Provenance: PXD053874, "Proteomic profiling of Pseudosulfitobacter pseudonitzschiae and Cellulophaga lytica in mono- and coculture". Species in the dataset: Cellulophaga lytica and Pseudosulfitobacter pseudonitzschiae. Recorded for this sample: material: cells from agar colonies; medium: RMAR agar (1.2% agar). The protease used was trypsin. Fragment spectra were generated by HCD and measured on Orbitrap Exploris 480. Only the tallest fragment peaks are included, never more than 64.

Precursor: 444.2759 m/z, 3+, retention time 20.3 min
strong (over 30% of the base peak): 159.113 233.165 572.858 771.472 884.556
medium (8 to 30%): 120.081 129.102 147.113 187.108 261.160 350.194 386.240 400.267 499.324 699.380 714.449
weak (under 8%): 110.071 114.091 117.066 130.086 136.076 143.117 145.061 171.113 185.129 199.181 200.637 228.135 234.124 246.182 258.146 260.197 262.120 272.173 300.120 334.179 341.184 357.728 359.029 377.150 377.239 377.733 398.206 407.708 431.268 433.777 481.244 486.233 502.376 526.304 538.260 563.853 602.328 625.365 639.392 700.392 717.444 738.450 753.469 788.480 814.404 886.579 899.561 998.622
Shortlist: {"SVFIIGPDKKVK": "99%"}
Modified residues: none
Monoisotopic mass: 1329.8020 Da
Precursor mass error: +2.9 ppm
Share of listed intensity explained: 72%
Backbone bonds with an ion: 8 of 11
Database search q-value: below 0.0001
Organism: Cellulophaga lytica
Measured neutral mass: 1329.806 Da
Order taken from the database: S1-V2, P7-D8
Ions assigned:
120.081 imm. F
129.102 y1-H2O+
130.086 y1-NH3+
143.117 internal IG-CO
147.113 y1+
159.113 a2+
171.113 internal IG
187.108 b2+
233.165 internal FI-CO
246.182 y2+
261.160 internal FI
334.179 b3+
341.184 internal PDK
357.728 y6++
377.239 y7-H2O++
386.240 y7++
398.206 internal GPDK
431.268 internal FIIG
433.777 y8-H2O++
499.324 y9++
502.376 y4+
563.853 y10-H2O++
572.858 y10++
714.449 y6+
753.469 y7-H2O+
771.472 y7+
884.556 y8+
Probable second peptide in the scan: SGINFDPSDPRK (3+), giving b2+ 145.061, b3+ 258.146, y3+ 400.267, y5+ 602.328, y6+ 699.380, y7+ 814.404